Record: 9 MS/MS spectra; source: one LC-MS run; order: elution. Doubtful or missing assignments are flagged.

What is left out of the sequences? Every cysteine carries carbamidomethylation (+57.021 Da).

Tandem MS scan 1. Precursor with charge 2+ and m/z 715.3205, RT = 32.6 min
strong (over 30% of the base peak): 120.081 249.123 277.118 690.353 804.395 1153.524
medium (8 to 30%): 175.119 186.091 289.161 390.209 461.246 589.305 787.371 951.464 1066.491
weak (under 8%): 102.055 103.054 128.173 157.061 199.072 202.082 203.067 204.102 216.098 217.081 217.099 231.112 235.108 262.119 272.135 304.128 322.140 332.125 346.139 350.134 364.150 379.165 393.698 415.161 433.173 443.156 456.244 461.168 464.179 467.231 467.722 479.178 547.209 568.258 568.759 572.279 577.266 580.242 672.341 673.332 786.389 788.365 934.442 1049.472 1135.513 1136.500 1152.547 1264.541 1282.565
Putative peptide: not identified

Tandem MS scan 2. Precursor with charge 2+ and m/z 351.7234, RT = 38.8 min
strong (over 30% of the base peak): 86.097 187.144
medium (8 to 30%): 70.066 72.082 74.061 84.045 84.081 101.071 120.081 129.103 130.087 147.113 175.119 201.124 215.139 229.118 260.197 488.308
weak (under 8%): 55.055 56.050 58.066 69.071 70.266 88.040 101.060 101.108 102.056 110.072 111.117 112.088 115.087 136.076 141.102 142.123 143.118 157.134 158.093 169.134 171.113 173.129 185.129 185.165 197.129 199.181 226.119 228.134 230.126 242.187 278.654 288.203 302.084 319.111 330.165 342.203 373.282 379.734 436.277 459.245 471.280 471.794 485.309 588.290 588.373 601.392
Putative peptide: unknown

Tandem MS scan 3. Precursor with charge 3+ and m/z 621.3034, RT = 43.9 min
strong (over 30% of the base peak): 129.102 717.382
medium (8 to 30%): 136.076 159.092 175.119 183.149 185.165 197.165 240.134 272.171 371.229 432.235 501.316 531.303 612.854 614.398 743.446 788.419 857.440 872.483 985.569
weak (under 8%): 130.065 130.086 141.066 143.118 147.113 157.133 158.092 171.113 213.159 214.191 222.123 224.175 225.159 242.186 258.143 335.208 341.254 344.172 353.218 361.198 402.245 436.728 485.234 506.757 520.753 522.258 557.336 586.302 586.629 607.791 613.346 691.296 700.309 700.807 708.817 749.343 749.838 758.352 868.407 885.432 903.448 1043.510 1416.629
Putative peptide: no confident match

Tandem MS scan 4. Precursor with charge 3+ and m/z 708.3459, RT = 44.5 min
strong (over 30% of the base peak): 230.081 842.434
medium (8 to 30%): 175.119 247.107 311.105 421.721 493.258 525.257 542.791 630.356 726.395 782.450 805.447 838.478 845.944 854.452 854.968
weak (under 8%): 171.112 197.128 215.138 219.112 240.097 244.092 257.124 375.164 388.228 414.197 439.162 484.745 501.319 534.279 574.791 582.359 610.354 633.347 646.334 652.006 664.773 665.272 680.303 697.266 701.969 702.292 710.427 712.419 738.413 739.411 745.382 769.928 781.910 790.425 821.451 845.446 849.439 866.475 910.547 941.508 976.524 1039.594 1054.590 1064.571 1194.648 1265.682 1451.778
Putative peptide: unknown

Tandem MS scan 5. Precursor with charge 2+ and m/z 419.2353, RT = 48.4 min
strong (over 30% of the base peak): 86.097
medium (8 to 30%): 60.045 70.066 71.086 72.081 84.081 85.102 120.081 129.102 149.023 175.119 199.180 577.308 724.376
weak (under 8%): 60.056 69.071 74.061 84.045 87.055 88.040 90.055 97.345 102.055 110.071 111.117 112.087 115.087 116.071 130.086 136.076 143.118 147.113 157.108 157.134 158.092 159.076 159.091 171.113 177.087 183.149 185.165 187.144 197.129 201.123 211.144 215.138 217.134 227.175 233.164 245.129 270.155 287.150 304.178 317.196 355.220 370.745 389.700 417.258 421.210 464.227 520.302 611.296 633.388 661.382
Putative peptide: ILFAMSR (65%); alternatively other (35%)
Fragment matches:
y1 +R: 175.119
y4 +AMS: 464.227
y5 +F: 611.296
y6 +L: 724.376
b2 +IL: 227.175
y1-H2O: 157.108
y1-NH3: 158.092
a2: 199.180
imm S: 60.045
imm L/I: 86.097
imm R-NH3: 112.087
imm F: 120.081

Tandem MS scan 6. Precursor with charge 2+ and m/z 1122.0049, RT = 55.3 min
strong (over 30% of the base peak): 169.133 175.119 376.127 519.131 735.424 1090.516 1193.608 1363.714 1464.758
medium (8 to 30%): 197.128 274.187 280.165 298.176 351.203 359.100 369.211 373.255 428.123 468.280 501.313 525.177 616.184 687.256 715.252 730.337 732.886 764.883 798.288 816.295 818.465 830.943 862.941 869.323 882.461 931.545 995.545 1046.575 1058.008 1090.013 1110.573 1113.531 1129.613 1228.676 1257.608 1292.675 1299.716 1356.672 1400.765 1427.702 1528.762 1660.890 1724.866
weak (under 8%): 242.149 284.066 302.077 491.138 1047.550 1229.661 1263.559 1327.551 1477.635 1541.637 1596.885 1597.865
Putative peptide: not identified

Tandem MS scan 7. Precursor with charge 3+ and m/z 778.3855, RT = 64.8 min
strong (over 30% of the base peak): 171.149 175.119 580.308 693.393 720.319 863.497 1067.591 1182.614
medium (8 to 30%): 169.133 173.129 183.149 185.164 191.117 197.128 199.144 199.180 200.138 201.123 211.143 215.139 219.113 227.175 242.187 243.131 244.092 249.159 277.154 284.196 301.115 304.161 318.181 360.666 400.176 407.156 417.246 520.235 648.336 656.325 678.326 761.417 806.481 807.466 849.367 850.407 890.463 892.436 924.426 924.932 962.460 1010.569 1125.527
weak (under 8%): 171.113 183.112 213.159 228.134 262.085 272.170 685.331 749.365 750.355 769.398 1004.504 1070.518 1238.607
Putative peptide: unknown

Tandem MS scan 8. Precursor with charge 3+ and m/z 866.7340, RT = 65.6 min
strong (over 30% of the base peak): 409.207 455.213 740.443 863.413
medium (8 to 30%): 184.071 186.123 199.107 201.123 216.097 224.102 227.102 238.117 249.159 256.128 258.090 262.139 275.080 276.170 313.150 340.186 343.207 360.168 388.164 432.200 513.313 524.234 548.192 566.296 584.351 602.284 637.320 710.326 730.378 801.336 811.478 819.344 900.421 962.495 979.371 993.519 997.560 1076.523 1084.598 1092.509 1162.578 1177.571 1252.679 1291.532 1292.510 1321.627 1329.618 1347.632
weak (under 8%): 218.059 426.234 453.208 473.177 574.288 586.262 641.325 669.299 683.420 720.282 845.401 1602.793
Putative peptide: not identified

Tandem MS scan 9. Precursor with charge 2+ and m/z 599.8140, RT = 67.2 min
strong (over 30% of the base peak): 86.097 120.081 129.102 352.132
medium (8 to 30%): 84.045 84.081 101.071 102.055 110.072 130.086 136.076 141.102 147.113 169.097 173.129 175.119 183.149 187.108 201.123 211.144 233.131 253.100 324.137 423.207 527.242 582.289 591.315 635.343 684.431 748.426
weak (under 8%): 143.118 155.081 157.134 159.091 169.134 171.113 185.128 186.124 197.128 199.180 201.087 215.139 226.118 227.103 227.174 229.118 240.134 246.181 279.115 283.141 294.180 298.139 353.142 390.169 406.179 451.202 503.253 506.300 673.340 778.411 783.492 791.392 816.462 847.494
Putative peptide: no reliable match

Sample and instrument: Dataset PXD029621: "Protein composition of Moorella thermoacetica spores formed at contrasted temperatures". Source organism: Moorella thermoacetica ATCC 39073. Sample conditions: strain: ATCC 39073; material: spores; treatment: sporulation at 55 °C; medium: meat liver agar; extract: total spore protein extract. The protease used was trypsin. MS instrument: Exactive Plus | fragmentation: HCD.